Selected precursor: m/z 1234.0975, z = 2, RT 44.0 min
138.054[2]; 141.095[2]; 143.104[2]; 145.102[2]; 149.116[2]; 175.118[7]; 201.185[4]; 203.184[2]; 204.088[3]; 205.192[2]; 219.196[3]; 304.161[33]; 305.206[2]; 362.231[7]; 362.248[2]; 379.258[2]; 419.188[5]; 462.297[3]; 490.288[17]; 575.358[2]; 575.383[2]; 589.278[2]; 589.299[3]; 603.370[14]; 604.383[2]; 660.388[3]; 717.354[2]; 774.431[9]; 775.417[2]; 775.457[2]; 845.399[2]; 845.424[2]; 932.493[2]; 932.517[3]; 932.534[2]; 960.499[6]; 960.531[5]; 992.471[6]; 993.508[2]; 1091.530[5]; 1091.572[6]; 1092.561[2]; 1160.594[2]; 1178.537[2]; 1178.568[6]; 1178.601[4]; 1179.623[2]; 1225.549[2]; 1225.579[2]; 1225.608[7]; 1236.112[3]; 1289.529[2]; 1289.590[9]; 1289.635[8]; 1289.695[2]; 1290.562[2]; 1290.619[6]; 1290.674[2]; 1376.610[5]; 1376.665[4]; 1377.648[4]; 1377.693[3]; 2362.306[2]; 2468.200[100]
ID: [iTRAQ8plex]-GQLGNWMSPAEFQQAVDER - firm
Modified residues: an iTRAQ 8-plex tag on the N-terminus; Molecular formula: C100[13C]7H163N30[15N]O34S; Matched intensity: 41%; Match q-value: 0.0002; Organism: Felis catus; Measured neutral mass: 2466.180 Da
Peak identities: y1 (175.118), y2 (304.161), b1 (362.231), y3 (419.188), a2 (462.297), b2 (490.288), a3 (575.383), y5 (589.299), b3 (603.370), b4 (660.388), y6 (717.354), b5 (774.431), y7 (845.399), a6 (932.517), b6 (960.531), y8 (992.471), b7 (1091.572), b8-H2O (1160.594), b8 (1178.601), prec-NH3++ (1225.579), y11 (1289.590), y12 (1376.665)

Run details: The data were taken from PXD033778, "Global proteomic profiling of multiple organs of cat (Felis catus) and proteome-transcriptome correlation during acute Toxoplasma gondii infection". The specimen is from Felis catus. Sample conditions: time: 7 days post-infection. Digest: trypsin. Instrument: TripleTOF 5600.